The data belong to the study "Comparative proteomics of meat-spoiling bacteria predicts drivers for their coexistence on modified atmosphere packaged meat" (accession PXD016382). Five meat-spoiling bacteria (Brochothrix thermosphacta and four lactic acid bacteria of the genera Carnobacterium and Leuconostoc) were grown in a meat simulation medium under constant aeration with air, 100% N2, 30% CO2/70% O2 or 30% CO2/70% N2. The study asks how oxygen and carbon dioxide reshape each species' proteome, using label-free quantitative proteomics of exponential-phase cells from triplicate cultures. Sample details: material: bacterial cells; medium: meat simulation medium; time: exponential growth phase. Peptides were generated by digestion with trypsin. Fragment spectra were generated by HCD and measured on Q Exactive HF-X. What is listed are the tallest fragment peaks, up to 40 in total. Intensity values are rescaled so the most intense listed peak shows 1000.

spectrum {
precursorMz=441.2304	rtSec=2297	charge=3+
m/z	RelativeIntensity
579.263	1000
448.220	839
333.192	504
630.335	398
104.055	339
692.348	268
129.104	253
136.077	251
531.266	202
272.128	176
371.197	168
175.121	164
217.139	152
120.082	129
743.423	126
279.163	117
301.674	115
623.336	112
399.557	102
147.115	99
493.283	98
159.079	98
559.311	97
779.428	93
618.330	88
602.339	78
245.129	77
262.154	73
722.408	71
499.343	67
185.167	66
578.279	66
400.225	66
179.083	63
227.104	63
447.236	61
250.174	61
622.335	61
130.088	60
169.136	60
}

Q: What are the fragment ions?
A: {"y_1": 175.121, "y_2": 262.154, "y_3": 333.192, "y_4": 448.220, "y_5": 579.263, "y_6": 692.348, "b_5": 531.266, "b_6": 630.335, "b_7": 743.423, "y_2-NH3": 245.129, "b_3-H2O++": 179.083, "a_6": 602.339, "internal-AS": 159.079, "internal-DGV": 272.128, "internal-DGVV": 371.197, "internal-KDGV": 400.225, "immonium M": 104.055}

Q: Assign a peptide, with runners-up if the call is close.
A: MKDGVVIMN(deam)ASR (confidence 0.98)

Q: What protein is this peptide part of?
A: D-2-hydroxyacid dehydrogenase (KII88_01700, A0AB35FX83, Leuconostoc gelidum), residues 224 to 235; number of other genes with the same peptide: 1.